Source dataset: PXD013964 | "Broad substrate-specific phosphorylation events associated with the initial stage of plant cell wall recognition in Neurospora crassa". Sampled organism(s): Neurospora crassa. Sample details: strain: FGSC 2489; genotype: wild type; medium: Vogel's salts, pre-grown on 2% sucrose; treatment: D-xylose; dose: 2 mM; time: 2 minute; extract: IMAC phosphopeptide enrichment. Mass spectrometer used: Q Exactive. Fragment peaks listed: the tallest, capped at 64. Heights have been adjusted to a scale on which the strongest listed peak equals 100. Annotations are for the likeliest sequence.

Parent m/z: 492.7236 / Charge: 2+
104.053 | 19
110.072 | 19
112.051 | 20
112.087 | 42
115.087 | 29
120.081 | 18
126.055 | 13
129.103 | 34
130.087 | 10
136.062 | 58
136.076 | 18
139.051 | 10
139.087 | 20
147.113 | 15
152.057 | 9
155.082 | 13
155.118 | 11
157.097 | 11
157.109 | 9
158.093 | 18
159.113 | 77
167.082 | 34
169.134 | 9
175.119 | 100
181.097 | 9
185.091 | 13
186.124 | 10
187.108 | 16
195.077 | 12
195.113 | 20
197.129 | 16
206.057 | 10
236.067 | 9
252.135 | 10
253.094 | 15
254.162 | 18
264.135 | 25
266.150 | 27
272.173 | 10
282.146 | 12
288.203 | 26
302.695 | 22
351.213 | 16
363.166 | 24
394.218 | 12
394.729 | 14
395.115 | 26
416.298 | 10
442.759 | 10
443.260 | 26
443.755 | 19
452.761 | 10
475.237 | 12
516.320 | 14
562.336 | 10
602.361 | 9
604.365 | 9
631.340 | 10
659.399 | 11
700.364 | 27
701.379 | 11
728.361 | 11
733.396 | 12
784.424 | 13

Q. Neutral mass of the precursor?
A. 983.433 Da, i.e. (m/z − 1.00728) × 2.

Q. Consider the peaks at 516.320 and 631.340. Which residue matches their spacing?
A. The gap amounts to 115.020; the matching residue is aspartate (D) at residue mass 115.027.

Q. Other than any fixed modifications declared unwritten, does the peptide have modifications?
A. Yep: phosphorylation on S3.

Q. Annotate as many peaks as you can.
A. imm R-NH3 (112.09); y_1-H2O (157.11); y_1-NH3 (158.09); a_2 (159.11); y_1 (175.12); b_2 (187.11); y_2 (288.20); y_4 (516.32); y_5 (631.34); y_6-H3PO4 (700.36); y_6-H3PO4 isotope (701.38)

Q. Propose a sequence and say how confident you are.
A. SVS[+79.9663]DVEIR
Match confidence: good, 95%

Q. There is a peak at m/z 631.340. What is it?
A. Peak m/z 631.340 -> y_5: the last 5 residues (DVEIR), charge 1+.

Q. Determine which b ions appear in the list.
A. b2.

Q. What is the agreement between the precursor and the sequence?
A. Calculated m/z: 492.7235; error: +0.2 ppm.

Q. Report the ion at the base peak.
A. The identity of the m/z 175.119 peak is y_1: the last residue (R), charge 1+.